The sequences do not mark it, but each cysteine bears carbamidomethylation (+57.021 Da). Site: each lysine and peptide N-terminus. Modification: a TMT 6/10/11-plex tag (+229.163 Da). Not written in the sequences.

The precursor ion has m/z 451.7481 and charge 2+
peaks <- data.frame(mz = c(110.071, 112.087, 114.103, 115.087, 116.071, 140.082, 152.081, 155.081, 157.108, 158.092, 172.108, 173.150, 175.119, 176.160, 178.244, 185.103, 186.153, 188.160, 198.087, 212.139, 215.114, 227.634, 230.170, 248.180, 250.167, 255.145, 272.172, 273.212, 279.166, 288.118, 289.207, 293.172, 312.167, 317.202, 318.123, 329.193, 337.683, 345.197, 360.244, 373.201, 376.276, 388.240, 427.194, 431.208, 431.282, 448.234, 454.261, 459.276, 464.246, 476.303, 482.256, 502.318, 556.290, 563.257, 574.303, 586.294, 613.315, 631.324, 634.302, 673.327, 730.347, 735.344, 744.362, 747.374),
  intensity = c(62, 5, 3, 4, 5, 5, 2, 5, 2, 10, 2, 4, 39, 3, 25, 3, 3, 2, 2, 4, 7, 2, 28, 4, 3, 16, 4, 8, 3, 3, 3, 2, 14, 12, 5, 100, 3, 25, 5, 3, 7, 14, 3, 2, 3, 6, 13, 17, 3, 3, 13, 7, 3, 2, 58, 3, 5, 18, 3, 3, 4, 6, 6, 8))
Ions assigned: y1 (175.119) | y2 (272.172) | y3 (329.193) | y6 (586.294) | b1 (317.202) | b2 (388.240) | b3 (459.276) | b4 (574.303) | b5 (631.324) | y1-H2O (157.108) | y1-NH3 (158.092) | y2-NH3 (255.145) | y3-NH3 (312.167) | y4-NH3 (427.194) | b4-H2O (556.290) | b5-H2O (613.315) | a1 (289.207) | a2 (360.244) | a3 (431.282) | int GP (155.081) | Imm-R-NH3 (112.087) | cleaved tag (230.170)
Potential peptides:
- SAADGPR - 99%
Formula: C34[13C]4H64N11[15N]O13
Calculated mass: 901.4820 Da
Precursor mass error: -0.4 ppm
Backbone bonds with an ion: 6 of 6
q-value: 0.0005
From protein: Phenylalanine--tRNA ligase alpha subunit (FARSA, Q9Y285)
Taxon: Homo sapiens
Observed mass: 901.482 Da
Order not fixed by the main ion series: none

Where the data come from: Source organism: Homo sapiens. Sample conditions: material: secretome (cell culture supernatant). enzyme=trypsin. Instrument used: Q Exactive.